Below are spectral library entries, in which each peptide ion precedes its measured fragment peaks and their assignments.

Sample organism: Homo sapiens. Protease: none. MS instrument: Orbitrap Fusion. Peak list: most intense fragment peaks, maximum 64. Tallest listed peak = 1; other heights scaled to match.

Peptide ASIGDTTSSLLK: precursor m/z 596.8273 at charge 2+
101.070 0.03
102.055 0.04
120.081 0.03
129.102 0.08 "y1-18"
130.086 0.02 "y1-17"
132.102 0.03
136.076 0.02
147.113 0.05 "y1"
155.082 0.05
159.077 0.06 "b2"
173.092 0.16
173.129 0.11 "internal-SI-28"
173.443 0.07
197.129 0.03
201.087 0.13
201.123 0.03 "internal-SI"
203.103 0.03 "internal-TT"
231.098 0.03
242.150 0.05
243.134 0.05
254.150 0.05 "b3-18"
260.197 0.04 "y2"
261.155 0.05
272.161 0.03 "b3"
286.140 0.03 "internal-IGD"
373.281 0.04 "y3"
460.315 0.05 "y4"
547.347 0.06 "y5"
587.272 0.02
608.269 0.02
626.280 0.05
631.333 0.03
644.290 0.05
648.394 0.10 "y6"
658.317 0.04
662.298 0.02
674.367 0.02
691.390 0.05
705.366 0.02
733.363 0.04
745.402 0.07
749.444 0.18 "y7"
757.374 0.04
760.376 0.04
762.429 0.18
775.386 0.02
844.397 0.02
861.422 0.06
862.413 0.03
864.469 0.19 "y8"
874.443 0.02
891.473 0.13
903.480 0.11 "y9-18"
905.451 0.11
906.441 0.02
917.455 0.02
921.491 1.00 "y9"
933.446 0.11 "b10"
975.493 0.04
992.518 0.37
999.479 0.02
1034.579 0.09 "y10"
1061.508 0.03
1121.603 0.02 "y11"
ID confidence: confident, 99%

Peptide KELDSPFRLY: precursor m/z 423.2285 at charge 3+
110.071 0.02
112.087 0.03 "immonium R-17"
115.086 0.03
120.081 0.11 "immonium F"
129.102 0.21
132.102 0.02
136.076 0.08 "immonium Y"
153.102 0.02
165.055 0.03
171.113 0.04
173.439 0.02
182.082 0.06 "y1"
197.129 0.02
199.108 0.02
213.124 0.02
215.140 0.02
217.134 0.07 "internal-PF-28"
222.124 0.03
225.124 0.02
225.171 0.03
229.119 0.02 "internal-LD"
240.134 0.11 "b2-18"
241.118 0.06 "b2-17"
245.129 0.04 "internal-PF"
258.145 0.07 "b2"
262.156 0.02
287.151 0.25 "b5^2+"
288.204 0.03
295.166 0.03 "y2"
304.177 0.08 "internal-FR"
322.187 0.03
327.166 0.02
348.198 0.07 "y5^2+"
353.219 0.06 "b3-18"
354.203 0.03 "b3-17"
355.162 0.02
366.727 0.02
371.229 0.11 "b3"
373.172 0.02
384.203 0.09
389.266 0.02
400.235 0.02
401.230 0.07 "internal-PFR"
434.240 0.06 "y3-17"
435.272 0.07
440.252 0.02
451.267 0.21 "y3"
458.262 0.03 "a4"
468.245 0.03 "b4-18"
469.231 0.02 "b4-17"
486.256 0.19 "b4"
486.320 0.03
532.324 0.10
555.279 0.05 "b5-18"
557.340 0.02
573.288 0.05 "b5"
585.338 0.05
598.335 1.00 "y4"
601.349 0.02
602.366 0.02
695.389 0.52 "y5"
713.426 0.05
731.441 0.07
782.419 0.02 "y6"
ID confidence: confident, 99%

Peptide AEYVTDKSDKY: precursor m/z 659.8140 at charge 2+
102.055 0.06 "immonium E"
110.071 0.04
129.102 0.38
136.076 0.94 "immonium Y"
155.082 0.10
173.093 0.55 "a2"
173.445 0.17
182.082 0.05 "y1"
197.216 0.04
198.165 0.04
201.087 0.54 "b2"
223.016 0.03
226.119 0.06
235.145 0.29 "internal-YV-28"
244.130 0.16 "internal-DK"
244.164 0.04
259.097 0.04
262.299 0.03
263.139 0.05 "internal-YV"
273.934 0.03
310.177 0.12 "y2"
310.221 0.04
316.369 0.04
316.419 0.05
319.749 0.04
331.162 0.06 "internal-DKS"
342.696 0.04
345.178 0.04 "internal-TDK"
357.249 0.07
364.151 0.41 "b3"
372.266 0.04
400.184 0.04
419.704 0.04 "y7-18^2+"
421.242 0.08
427.212 0.04
428.706 0.06 "y7^2+"
432.212 0.09 "internal-TDKS"
479.180 0.04
512.237 0.10 "y4"
524.836 0.04
547.236 0.25
558.211 0.04
559.774 0.09 "y9^2+"
574.285 0.06
583.070 0.05
588.351 0.05
619.805 0.05
640.331 0.18 "y5"
641.289 0.11
646.305 0.08
675.332 0.54
676.757 0.05
755.359 0.19 "y6"
774.402 0.21
809.370 0.20
838.400 0.06 "y7-18"
856.406 1.00 "y7"
878.726 0.06
878.876 0.08
878.980 0.06
937.469 0.18 "y8-18"
955.475 0.53 "y8"
1100.530 0.07 "y9-18"
1118.542 0.33 "y9"
ID confidence: confident, 99%